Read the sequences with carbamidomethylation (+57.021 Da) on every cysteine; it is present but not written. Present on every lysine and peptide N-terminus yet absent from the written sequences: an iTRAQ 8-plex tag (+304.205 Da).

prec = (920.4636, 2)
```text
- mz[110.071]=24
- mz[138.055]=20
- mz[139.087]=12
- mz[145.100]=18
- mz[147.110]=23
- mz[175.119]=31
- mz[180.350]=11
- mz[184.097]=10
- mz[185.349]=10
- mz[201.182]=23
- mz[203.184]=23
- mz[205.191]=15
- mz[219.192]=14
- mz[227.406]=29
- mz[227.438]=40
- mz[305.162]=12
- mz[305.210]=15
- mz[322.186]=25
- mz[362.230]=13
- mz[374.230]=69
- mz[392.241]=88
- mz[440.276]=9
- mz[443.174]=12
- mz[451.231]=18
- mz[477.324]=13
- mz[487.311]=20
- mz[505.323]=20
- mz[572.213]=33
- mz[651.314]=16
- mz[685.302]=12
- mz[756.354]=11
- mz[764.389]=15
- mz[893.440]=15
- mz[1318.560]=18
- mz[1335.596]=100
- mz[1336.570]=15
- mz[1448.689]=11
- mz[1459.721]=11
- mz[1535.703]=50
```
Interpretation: SLPGCQEIAEEFR
Reliability: confident, 99%
Calculated monoisotopic mass: 1838.9140 Da; Mass error: -0.7 ppm; Share of listed intensity explained: 49%; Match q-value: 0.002
Identified fragments:
175.119	y1
322.186	y2
451.231	y3
651.314	y5
764.389	y6
893.440	y7
1335.596	y11
1448.689	y12
392.241	b1
505.323	b2
305.162	y2-NH3
1318.560	y11-NH3
487.311	b2-H2O
572.213	int. PGCQE
685.302	int. PGCQEI
305.210	intact tag

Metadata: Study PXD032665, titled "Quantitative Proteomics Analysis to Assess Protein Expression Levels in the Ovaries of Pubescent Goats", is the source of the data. Sample source (organism): Capra hircus. Experimental condition: strain: Anhui white goat; material: ovary; itraq mix: prepubertal and pubertal ovaries. The protease here was trypsin. Instrument | Q Exactive HF.